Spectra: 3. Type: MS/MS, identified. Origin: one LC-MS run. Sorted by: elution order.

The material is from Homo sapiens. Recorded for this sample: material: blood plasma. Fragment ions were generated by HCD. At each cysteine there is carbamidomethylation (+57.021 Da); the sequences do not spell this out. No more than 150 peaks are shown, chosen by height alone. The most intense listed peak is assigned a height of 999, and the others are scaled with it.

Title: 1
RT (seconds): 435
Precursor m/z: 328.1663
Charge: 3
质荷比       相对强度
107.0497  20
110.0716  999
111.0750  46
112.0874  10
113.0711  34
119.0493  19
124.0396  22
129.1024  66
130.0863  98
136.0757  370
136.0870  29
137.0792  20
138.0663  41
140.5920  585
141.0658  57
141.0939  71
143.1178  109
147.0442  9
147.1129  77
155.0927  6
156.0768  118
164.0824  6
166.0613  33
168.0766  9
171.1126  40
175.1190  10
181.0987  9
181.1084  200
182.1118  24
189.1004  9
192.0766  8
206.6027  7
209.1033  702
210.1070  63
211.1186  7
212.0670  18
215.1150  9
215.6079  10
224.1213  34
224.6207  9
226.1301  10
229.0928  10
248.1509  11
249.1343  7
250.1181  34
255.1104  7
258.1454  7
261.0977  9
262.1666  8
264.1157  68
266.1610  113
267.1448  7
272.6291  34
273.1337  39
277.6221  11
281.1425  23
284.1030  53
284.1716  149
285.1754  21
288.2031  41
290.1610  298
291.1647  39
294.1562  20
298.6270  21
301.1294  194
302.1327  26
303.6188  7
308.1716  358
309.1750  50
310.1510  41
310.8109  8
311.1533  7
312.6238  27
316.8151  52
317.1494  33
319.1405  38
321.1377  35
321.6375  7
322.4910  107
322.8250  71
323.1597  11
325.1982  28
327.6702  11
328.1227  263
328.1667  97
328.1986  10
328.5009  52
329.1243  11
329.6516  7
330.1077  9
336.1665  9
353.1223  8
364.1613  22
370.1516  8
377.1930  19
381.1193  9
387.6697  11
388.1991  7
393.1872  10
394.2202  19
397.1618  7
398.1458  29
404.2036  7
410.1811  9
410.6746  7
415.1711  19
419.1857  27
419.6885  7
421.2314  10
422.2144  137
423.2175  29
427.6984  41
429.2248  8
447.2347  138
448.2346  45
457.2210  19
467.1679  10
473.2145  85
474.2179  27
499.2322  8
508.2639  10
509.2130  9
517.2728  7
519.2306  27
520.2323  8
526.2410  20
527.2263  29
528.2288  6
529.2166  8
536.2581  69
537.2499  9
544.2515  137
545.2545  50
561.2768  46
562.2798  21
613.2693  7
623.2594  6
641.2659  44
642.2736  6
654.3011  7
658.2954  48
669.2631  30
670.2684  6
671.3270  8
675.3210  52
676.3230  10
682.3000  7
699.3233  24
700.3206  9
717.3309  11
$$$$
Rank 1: HAVNNYHK
Estimated probability: 99%
Mods: none | Intensity explained: 68% | Protein's organism: Homo sapiens | Stretches of unproven order: H1-A2
Ion assignments: y1 (147.1129), y2 (284.1716), y3 (447.2347), y3++ (224.1213), y4 (561.2768), y4++ (281.1425), y5 (675.3210), b2 (209.1033), b3 (308.1716), b4 (422.2144), b5 (536.2581), b6 (699.3233), y1-H2O (129.1024), y1-NH3 (130.0863), y2-H2O (266.1610), y2-NH3 (267.1448), y3-H2O (429.2248), y3-NH3++ (215.6079), y4-NH3 (544.2515), y4-NH3++ (272.6291), y5-NH3 (658.2954), b3-H2O (290.1610), b4-H2O (404.2036), b5-NH3 (519.2306), b6-NH3 (682.3000), b7-NH3++ (410.1811), a2 (181.1084), a4 (394.2202), a5 (508.2639), a6 (671.3270), parent-NH3+++ (322.4910), parent+++ (328.1667), internal AV-CO (143.1178), internal AV (171.1126), internal NN (229.0928), internal YH-CO (273.1337), internal YH (301.1294), internal NYH (415.1711), internal NNYH (529.2166), Imm-H (110.0716), Imm-Y (136.0757), Imm-H isotope (111.0750), Imm-Y isotope (137.0792), a2 isotope (182.1118), b2 isotope (210.1070), y3++ isotope (224.6207), y2 isotope (285.1754), b3-H2O isotope (291.1647), internal YH isotope (302.1327), b3 isotope (309.1750), parent-NH3+++ isotope (322.8250), parent-NH3+++ 2nd isotope (323.1597), parent+++ isotope (328.5009), b4 isotope (423.2175), y3 isotope (448.2346), b5-NH3 isotope (520.2323), y4-NH3 isotope (545.2545), y4 isotope (562.2798), y5 isotope (676.3230), b6 isotope (700.3206)

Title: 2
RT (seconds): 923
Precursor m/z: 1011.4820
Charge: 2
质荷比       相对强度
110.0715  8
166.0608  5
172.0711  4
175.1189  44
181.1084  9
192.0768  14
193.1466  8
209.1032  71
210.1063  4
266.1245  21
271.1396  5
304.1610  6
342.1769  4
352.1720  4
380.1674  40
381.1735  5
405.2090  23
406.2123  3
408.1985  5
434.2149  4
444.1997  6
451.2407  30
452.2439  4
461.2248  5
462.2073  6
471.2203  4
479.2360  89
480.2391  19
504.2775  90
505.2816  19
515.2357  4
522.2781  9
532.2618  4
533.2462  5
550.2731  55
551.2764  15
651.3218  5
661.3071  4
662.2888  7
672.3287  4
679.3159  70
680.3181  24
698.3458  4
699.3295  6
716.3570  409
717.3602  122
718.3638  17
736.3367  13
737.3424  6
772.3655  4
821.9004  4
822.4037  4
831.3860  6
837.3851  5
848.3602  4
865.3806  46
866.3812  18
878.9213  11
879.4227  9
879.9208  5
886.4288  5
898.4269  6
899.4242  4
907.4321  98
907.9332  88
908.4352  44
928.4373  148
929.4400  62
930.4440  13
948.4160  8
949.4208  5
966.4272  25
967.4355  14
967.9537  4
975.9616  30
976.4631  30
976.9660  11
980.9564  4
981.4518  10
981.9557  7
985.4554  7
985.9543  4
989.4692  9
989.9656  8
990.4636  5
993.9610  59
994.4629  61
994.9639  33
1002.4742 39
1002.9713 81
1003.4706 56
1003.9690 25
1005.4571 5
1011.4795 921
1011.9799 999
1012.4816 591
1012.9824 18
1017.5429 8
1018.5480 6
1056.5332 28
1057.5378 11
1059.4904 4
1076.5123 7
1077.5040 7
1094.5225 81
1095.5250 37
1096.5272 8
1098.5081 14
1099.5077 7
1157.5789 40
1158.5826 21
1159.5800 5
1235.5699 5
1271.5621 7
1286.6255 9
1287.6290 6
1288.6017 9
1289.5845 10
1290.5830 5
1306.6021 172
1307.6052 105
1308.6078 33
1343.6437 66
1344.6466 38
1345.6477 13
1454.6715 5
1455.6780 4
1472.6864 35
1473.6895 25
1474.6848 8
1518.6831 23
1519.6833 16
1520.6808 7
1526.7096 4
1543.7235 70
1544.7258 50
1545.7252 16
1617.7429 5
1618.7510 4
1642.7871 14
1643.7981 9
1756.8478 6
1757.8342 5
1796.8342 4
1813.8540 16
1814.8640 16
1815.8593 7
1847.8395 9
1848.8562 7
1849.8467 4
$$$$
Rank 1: AHGNVAEGETKPDPDVTER
Estimated probability: 99%
Mods: none | Intensity explained: 95% | Protein's organism: Homo sapiens | Stretches of unproven order: P14-D15
Ion assignments: y1 (175.1189), y2 (304.1610), y3 (405.2090), y4 (504.2775), y6 (716.3570), y7 (831.3860), y8 (928.4373), y9 (1056.5332), y10 (1157.5789), y11 (1286.6255), y12 (1343.6437), y12++ (672.3287), y13 (1472.6864), y14 (1543.7235), y14++ (772.3655), y15 (1642.7871), y15++ (821.9004), y16 (1756.8478), y16++ (878.9213), y17 (1813.8540), y17++ (907.4321), y18++ (975.9616), b2 (209.1032), b3 (266.1245), b4 (380.1674), b5 (479.2360), b6 (550.2731), b7 (679.3159), b8 (736.3367), b9 (865.3806), b10 (966.4272), b11 (1094.5225), b13 (1306.6021), b15 (1518.6831), b16 (1617.7429), b18 (1847.8395), y6-H2O (698.3458), y6-NH3 (699.3295), y13-H2O (1454.6715), y14-NH3 (1526.7096), y17-NH3 (1796.8342), y17-H2O++ (898.4269), b5-H2O (461.2248), b5-NH3 (462.2073), b6-H2O (532.2618), b6-NH3 (533.2462), b7-H2O (661.3071), b7-NH3 (662.2888), b9-NH3 (848.3602), b10-H2O (948.4160), b11-H2O (1076.5123), b13-H2O (1288.6017), b13-NH3 (1289.5845), a2 (181.1084), a4 (352.1720), a5 (451.2407), a6 (522.2781), a7 (651.3218), a9 (837.3851), parent-H2O++ (1002.4742), parent-NH3++ (1002.9713), parent++ (1011.4795), internal GN (172.0711), internal GNV (271.1396), internal GNVA (342.1769), internal HGNV (408.1985), Imm-H (110.0715), b2 isotope (210.1063), b4 isotope (381.1735), y3 isotope (406.2123), a5 isotope (452.2439), b5 isotope (480.2391), y4 isotope (505.2816), b6 isotope (551.2764), b7 isotope (680.3181), y6 isotope (717.3602), y6 2nd isotope (718.3638), b8 isotope (737.3424), y15++ isotope (822.4037), b9 isotope (866.3812), y16++ isotope (879.4227), y16++ 2nd isotope (879.9208), y17++ isotope (907.9332), y17++ 2nd isotope (908.4352), y8 isotope (929.4400), y8 2nd isotope (930.4440), b10-H2O isotope (949.4208), b10 isotope (967.4355), y18++ isotope (976.4631), y18++ 2nd isotope (976.9660), parent-NH3++ isotope (1003.4706), parent-NH3++ 2nd isotope (1003.9690), parent++ isotope (1011.9799), parent++ 2nd isotope (1012.4816), parent++ 3rd isotope (1012.9824), y9 isotope (1057.5378), b11 isotope (1095.5250), b11 2nd isotope (1096.5272), y10 isotope (1158.5826), y10 2nd isotope (1159.5800), y11 isotope (1287.6290), b13-NH3 isotope (1290.5830), b13 isotope (1307.6052), b13 2nd isotope (1308.6078), y12 isotope (1344.6466), y12 2nd isotope (1345.6477), y13-H2O isotope (1455.6780), y13 isotope (1473.6895), y13 2nd isotope (1474.6848), b15 isotope (1519.6833), b15 2nd isotope (1520.6808), y14 isotope (1544.7258), y14 2nd isotope (1545.7252), b16 isotope (1618.7510), y15 isotope (1643.7981), y17 isotope (1814.8640), y17 2nd isotope (1815.8593), b18 isotope (1848.8562), b18 2nd isotope (1849.8467)

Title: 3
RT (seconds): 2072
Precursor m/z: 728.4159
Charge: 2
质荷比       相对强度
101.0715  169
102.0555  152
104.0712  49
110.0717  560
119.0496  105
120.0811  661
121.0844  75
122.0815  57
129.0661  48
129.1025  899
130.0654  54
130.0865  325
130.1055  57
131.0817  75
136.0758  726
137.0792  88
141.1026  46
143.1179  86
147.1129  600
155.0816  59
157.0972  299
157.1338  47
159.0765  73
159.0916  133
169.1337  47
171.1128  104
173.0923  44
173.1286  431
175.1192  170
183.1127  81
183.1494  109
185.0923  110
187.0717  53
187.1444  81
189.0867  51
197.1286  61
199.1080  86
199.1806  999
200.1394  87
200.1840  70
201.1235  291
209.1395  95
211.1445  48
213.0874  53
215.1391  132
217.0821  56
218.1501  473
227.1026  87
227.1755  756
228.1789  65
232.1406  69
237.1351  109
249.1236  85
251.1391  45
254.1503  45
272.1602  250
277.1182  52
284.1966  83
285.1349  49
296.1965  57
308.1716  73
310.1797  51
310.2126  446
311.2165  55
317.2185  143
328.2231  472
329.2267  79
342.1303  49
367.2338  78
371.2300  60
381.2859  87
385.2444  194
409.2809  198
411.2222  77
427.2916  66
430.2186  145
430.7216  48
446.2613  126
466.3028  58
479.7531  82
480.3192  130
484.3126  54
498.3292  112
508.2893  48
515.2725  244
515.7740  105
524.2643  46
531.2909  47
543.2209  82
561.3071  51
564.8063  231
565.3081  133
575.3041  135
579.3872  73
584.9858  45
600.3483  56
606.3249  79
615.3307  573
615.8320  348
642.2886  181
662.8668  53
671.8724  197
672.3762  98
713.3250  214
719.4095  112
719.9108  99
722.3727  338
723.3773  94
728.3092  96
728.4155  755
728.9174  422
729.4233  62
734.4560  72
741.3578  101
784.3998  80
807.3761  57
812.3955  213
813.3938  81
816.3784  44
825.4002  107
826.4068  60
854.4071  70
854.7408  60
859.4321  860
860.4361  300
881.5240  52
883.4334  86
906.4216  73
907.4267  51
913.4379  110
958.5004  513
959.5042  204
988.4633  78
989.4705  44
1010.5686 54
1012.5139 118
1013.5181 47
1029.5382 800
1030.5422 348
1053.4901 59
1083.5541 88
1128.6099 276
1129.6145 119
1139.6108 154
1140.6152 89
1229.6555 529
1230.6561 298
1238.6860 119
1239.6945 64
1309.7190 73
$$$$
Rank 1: LLTVAVHFEEVAK
Estimated probability: 99%
Mods: none | Intensity explained: 75% | Protein's organism: Homo sapiens | Stretches of unproven order: none
Ion assignments: y1 (147.1129), y2 (218.1501), y3 (317.2185), y4 (446.2613), y5 (575.3041), y6 (722.3727), y7 (859.4321), y7++ (430.2186), y8 (958.5004), y8++ (479.7531), y9 (1029.5382), y9++ (515.2725), y10 (1128.6099), y10++ (564.8063), y11 (1229.6555), y11++ (615.3307), y12++ (671.8724), b2 (227.1755), b3 (328.2231), b4 (427.2916), b5 (498.3292), b7 (734.4560), b8 (881.5240), b9 (1010.5686), b10 (1139.6108), b11 (1238.6860), b12 (1309.7190), y1-H2O (129.1025), y1-NH3 (130.0865), y2-H2O (200.1394), y2-NH3 (201.1235), y9-NH3 (1012.5139), y11-H2O++ (606.3249), y12-H2O++ (662.8668), b3-H2O (310.2126), b4-H2O (409.2809), b5-H2O (480.3192), b6-H2O (579.3872), b10-H2O++ (561.3071), a2 (199.1806), parent-H2O++ (719.4095), parent++ (728.4155), internal VA-CO (143.1179), internal VA (171.1128), internal LT-CO (187.1444), internal LT-H2O (197.1286), internal VH-CO (209.1395), internal LT (215.1391), internal VH (237.1351), internal FE-CO (249.1236), internal TVA-H2O (254.1503), internal TVA (272.1602), internal FE (277.1182), internal HF (285.1349), internal AVH (308.1716), internal TVAV (371.2300), internal LTVA (385.2444), internal HFEE (543.2209), Imm-E (102.0555), Imm-H (110.0717), Imm-F (120.0811), Imm-F isotope (121.0844), y1-H2O isotope (130.1055), a2 isotope (200.1840), b2 isotope (228.1789), b3-H2O isotope (311.2165), b3 isotope (329.2267), y7++ isotope (430.7216), y9++ isotope (515.7740), y10++ isotope (565.3081), y11++ isotope (615.8320), y12++ isotope (672.3762), parent-H2O++ isotope (719.9108), y6 isotope (723.3773), parent++ isotope (728.9174), parent++ 2nd isotope (729.4233), y7 isotope (860.4361), y8 isotope (959.5042), y9-NH3 isotope (1013.5181), y9 isotope (1030.5422), y10 isotope (1129.6145), b10 isotope (1140.6152), y11 isotope (1230.6561), b11 isotope (1239.6945)